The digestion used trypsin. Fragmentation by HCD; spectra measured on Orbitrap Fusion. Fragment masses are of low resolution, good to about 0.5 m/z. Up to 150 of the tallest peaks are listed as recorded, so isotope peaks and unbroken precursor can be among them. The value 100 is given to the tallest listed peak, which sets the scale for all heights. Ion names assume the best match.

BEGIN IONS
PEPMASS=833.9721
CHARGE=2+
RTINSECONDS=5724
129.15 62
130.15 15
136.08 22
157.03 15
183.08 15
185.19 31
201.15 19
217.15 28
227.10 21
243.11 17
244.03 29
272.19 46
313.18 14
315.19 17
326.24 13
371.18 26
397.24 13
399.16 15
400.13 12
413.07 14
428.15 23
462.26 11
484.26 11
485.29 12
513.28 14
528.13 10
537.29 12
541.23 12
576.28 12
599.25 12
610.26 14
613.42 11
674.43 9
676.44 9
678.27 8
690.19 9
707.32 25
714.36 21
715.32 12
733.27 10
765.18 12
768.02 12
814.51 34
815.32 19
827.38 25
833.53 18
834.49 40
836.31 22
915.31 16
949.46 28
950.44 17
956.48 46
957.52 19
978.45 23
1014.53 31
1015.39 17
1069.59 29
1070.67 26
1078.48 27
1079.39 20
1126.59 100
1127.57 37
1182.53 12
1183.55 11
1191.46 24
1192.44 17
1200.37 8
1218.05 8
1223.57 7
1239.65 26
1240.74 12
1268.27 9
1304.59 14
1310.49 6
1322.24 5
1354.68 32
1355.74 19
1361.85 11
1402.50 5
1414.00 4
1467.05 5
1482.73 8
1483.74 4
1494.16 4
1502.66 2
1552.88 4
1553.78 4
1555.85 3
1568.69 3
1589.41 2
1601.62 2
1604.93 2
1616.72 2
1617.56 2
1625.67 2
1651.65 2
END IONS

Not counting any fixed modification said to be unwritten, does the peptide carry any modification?
No, nothing to report.

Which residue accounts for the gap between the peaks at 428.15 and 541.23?
The distance between the peaks is 113.08, which fits the residue mass of leucine or isoleucine (L/I), 113.08.

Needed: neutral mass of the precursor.
From (m/z − 1.00728) × 2 we get 1665.930 Da.

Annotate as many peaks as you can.
272.19 y2; 371.18 y3; 484.26 y4; 613.42 y5; 714.36 y6; 827.38 y7; 956.48 y8; 1069.59 y9; 1126.59 y10; 1239.65 y11; 1354.68 y12; 1482.73 y13; 185.19 b2; 313.18 b3; 428.15 b4; 541.23 b5; 513.28 a5; 157.03 a2 or y1-H2O; 715.32 y6 13C; 957.52 y8 13C; 1127.57 y10 13C; 1240.74 y11 13C; 1355.74 y12 13C; 1483.74 y13 13C

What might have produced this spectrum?
IAQDLGLELTELVPR
Est. probability: 0.99
Next best: none

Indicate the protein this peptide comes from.
Protocadherin alpha-10 (Pcdha10, Q91Y20), residues 49 to 63; it is shared, with other genes numbering 9.

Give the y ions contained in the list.
y2, y3, y4, y5, y6, y7, y8, y9, y10, y11, y12 and y13.

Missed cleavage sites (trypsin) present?
It has none.